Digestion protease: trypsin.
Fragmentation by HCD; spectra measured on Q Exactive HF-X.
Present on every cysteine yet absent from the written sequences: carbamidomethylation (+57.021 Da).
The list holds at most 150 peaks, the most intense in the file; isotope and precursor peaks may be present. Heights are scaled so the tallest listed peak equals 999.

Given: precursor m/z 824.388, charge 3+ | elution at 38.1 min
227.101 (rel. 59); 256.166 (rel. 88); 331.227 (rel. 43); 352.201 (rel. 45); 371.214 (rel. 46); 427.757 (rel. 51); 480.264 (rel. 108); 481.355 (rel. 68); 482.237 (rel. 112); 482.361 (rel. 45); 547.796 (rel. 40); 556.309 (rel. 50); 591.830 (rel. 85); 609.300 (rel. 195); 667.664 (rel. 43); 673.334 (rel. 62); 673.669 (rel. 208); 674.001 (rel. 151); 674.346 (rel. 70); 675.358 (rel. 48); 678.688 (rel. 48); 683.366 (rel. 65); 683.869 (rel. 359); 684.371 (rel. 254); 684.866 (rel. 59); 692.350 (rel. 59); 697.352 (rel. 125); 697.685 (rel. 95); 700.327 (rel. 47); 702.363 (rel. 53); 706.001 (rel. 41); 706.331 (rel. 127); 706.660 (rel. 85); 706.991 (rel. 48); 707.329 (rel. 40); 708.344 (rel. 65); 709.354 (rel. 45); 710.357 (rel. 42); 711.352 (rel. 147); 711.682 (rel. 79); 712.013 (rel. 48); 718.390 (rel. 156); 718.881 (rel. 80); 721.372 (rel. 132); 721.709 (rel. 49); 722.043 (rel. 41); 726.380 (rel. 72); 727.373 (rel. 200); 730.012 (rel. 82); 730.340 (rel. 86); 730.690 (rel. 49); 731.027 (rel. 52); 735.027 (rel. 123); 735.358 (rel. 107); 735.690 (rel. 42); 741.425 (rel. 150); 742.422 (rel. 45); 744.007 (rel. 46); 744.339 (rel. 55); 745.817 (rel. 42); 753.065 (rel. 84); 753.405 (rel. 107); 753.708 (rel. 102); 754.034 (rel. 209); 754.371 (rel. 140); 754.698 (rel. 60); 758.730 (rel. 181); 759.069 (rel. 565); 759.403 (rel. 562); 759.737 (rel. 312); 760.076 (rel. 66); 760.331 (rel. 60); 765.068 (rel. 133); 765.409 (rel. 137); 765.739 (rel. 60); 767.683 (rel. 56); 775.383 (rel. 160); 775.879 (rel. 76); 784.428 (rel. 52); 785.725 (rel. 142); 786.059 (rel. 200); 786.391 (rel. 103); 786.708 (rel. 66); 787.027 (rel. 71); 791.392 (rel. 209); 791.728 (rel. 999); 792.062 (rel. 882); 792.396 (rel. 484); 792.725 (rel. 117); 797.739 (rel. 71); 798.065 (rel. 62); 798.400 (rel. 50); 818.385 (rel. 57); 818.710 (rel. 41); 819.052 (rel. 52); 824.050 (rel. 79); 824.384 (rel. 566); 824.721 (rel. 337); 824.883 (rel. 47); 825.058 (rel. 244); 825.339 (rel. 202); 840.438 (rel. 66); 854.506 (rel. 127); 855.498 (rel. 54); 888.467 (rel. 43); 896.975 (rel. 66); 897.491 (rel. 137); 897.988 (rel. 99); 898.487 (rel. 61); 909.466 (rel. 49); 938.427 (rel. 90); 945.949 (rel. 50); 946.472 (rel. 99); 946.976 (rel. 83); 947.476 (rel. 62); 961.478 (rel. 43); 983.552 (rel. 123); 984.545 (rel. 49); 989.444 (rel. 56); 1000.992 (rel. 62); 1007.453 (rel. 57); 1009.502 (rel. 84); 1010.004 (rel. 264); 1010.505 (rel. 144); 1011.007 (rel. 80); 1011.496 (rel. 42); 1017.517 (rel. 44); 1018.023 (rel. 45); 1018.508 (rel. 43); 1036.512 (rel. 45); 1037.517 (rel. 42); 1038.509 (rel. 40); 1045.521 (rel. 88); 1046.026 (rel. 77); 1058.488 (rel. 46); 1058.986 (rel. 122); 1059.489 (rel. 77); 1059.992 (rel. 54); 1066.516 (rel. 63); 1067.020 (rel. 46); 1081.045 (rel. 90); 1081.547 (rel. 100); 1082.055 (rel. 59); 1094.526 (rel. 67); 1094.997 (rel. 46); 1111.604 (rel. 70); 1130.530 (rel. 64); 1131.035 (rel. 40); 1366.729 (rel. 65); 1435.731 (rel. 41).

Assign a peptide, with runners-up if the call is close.
LGAGGGS(+79.97)PEK(+4.03)S(+79.97)PSAQELK(+4.03)EQGNR(+6.02) 0.99

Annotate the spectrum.
227.10  PE internal
352.20  y3
371.21  y6++
427.76  y7++
480.26  y4
482.24  b7-H3PO4
547.80  y9-NH3++
556.31  y9++
591.83  y10++
609.30  y5
675.36  y12-NH3++
683.87  y12++
684.37  y12++ M+1
718.39  y13-H3PO4++
741.43  y6
742.42  y6 M+1
744.01  y20+++
744.34  y20+++ M+1
760.33  b16-H3PO4++
767.68  y21+++
784.43  y14-H3PO4++
791.73  precursor-H3PO4+++
792.06  precursor-H3PO4+++ M+1
792.40  precursor-H3PO4+++ M+2
792.73  precursor-H3PO4+++ M+3
818.39  precursor-H2O+++
824.38  precursor+++
824.72  precursor+++ M+1
825.06  precursor+++ M+2
840.44  b10-H3PO4
854.51  y7
897.49  y16-H3PO4++
897.99  y16-H3PO4++ M+1
898.49  y16-H3PO4++ M+2
938.43  b10
946.47  y16++
946.98  y16++ M+1
947.48  y16++ M+2
983.55  y8
1007.45  b11-H3PO4
1009.50  y18-H3PO4++
1011.50  b20-H3PO4++
1058.49  y18++
1066.52  y20-H3PO4++
1067.02  y20-H3PO4++ M+1
1111.60  y9
1130.53  y22-H3PO4++
1131.04  y22-H3PO4++ M+1
1366.73  y12
1435.73  y13-H3PO4